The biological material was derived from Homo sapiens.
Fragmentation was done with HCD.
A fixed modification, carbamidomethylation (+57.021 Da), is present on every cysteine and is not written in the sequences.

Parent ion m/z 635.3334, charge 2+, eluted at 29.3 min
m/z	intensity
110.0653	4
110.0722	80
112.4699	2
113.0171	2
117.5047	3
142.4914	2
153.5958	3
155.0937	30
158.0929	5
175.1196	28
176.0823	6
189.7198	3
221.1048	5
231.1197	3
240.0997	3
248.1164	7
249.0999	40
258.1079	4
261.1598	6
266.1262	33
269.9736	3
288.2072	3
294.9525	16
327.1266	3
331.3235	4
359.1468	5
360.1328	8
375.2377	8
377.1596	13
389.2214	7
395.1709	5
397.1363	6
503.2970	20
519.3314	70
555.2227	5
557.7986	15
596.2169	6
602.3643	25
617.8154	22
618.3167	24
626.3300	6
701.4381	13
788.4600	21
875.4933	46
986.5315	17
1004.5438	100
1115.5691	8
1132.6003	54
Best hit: HQESSVVQSLR
Match confidence: 99%
Not ruled out: none
PTMs: none; Monoisotopic mass: 1268.6473 Da; Cleavages seen: 10 of 10; Organism: Homo sapiens; Residues the ladder does not order: none
Matched peaks: 175.1196 y1 +R, 288.2072 y2 +L, 375.2377 y3 +S, 503.2970 y4 +Q, 602.3643 y5 +V, 701.4381 y6 +V, 788.4600 y7 +S, 875.4933 y8 +S, 1004.5438 y9 +E, 1132.6003 y10 +Q, 266.1262 b2 +HQ, 395.1709 b3 +E, 158.0929 y1-NH3, 986.5315 y9-H2O, 1115.5691 y10-NH3, 557.7986 y10-H2O^2+, 248.1164 b2-H2O, 249.0999 b2-NH3, 377.1596 b3-H2O, 626.3300 precursor-H2O^2+, 240.0997 internal-QE-H2O, 258.1079 internal-QE, 110.0722 H immonium